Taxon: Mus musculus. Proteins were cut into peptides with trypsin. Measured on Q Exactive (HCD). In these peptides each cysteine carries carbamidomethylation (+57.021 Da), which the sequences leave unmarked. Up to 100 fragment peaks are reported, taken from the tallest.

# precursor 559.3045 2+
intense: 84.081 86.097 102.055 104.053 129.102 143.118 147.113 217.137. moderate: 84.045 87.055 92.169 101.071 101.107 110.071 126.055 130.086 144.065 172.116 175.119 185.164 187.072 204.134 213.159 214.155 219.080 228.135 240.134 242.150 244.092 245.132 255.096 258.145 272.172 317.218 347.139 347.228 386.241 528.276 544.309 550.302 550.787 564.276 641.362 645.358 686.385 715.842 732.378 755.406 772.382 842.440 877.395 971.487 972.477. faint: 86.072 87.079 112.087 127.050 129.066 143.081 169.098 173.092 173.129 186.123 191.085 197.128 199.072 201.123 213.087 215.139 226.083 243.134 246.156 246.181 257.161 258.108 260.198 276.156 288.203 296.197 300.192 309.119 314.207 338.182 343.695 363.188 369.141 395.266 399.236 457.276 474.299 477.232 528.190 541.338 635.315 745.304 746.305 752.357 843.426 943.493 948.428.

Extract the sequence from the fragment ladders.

A precursor at m/z 559.3045 with charge 2+ means a neutral mass of 1116.594 Da.

y ions read from the C-terminal end; the starting point is water plus a proton (19.018):
y1 147.113: +128.095 = K
y2 276.156: +129.043 = E
y3 363.188: +87.032 = S
y4 477.232: +114.044 = N
Subtract the last y ion from the whole peptide (MH+): 640.37 = unidentified residues

b ladder as read from the N-terminus, with a proton (1.007) as the base:
b 399.236: +398.229 = unidentified residues
b 528.276: +129.040 = E
b 641.362: +113.086 = L/I
b 755.406: +114.044 = N
b 842.440: +87.034 = S
b 971.487: +129.047 = E
Taking water and the last b ion from MH+ leaves 128.10 = K

So far the sequence reads <gap 398.229>ELNSEK, with masses in place of the unread parts. Any L could be I.

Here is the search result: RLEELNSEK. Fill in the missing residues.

RLE accounts for the 398.229 gap (calc. 398.228).
Peptide mass: 1116.578 Da (calculated).

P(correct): 0.90
Peaks accounted for: y1 147.113, y2 276.156, y3 363.188, y4 477.232, b3 399.236, b4 528.276, b5 641.362, b6 755.406, b7 842.440, b8 971.487, y1-H2O 129.102, y1-NH3 130.086, y2-H2O 258.145, p-NH3++ 550.787, immonium E-H2O 84.045, immonium K-NH3 84.081, immonium L/I 86.097, immonium N 87.055, immonium K 101.107, immonium E 102.055, immonium R-NH3 112.087